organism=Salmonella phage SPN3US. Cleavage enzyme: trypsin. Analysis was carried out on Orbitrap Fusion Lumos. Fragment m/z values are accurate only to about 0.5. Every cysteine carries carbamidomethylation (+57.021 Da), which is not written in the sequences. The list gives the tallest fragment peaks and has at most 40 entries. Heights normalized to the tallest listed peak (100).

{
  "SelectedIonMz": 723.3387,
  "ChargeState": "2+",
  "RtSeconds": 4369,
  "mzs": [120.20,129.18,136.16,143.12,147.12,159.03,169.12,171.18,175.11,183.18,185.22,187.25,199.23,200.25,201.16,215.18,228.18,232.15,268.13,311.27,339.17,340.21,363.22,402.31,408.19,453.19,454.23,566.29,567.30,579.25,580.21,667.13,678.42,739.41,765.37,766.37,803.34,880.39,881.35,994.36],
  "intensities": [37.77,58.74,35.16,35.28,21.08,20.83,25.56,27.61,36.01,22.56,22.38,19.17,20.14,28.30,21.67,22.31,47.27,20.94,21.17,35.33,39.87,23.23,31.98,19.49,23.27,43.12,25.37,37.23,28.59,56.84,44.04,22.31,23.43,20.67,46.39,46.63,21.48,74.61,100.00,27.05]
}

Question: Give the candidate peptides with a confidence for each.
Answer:
* [Gln->pyro-Glu]-QNLNIDSVSEMRG	99%

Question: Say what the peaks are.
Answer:
ion	m/z
y2-17	215.18
y2	232.15
a3	311.27
b3	339.17
y3	363.22
b4	453.19
b5	566.29
y5	579.25
y6	678.42
y7	765.37
y8	880.39

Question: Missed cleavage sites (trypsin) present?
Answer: Uncut after R12; total 1.

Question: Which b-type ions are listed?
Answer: b3, b4 and b5.

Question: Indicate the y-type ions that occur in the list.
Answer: y2, y3, y5, y6, y7 and y8.